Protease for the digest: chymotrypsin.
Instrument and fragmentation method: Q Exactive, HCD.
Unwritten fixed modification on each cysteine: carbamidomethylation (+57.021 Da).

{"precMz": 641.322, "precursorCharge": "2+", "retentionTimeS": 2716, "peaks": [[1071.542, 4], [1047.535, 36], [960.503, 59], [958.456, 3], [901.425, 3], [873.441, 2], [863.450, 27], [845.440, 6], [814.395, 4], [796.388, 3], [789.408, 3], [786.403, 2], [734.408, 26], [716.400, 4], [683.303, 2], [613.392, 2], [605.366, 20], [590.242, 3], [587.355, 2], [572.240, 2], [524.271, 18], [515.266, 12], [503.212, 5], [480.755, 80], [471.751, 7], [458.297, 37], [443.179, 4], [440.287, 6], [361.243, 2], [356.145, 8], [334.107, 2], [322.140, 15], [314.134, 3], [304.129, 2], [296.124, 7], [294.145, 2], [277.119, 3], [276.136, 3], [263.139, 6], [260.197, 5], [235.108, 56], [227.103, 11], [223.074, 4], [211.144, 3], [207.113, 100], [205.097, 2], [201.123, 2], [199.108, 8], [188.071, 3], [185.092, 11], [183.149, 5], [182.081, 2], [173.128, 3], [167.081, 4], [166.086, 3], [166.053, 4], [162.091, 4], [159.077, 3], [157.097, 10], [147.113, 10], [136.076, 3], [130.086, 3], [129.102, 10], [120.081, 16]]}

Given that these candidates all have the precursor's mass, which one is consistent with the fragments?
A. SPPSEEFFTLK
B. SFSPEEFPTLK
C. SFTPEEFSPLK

The answer is SFSPEEFPTLK, option B. Per candidate, the matched b and y ions number 4 for A, 13 for B and 5 for C.

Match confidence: 0.99
Annotation:
a2: 207.11
y8 2+: 480.76
y8: 960.50
b2: 235.11
y4: 458.30
y9: 1047.54
y7: 863.45
y6: 734.41
y5: 605.37
y9 2+: 524.27
Imm-F: 120.08
b3: 322.14
y9-H2O 2+: 515.27
int(PE): 227.10
int(SP): 185.09
y1-H2O: 129.10
y1: 147.11
int(SP-CO): 157.10
int(PT): 199.11
int(PEE): 356.15
y8-H2O 2+: 471.75
int(SPE-H2O): 296.12
y4-H2O: 440.29
y7-H2O: 845.44
int(PEEF): 503.21
y2: 260.20
y6-H2O: 716.40
int(SPEE): 443.18
int(SP-H2O): 167.08
int(EF): 277.12
int(SPE): 314.13
y1-NH3: 130.09
b3-H2O: 304.13
a3: 294.15
y5-H2O: 587.36
y3: 361.24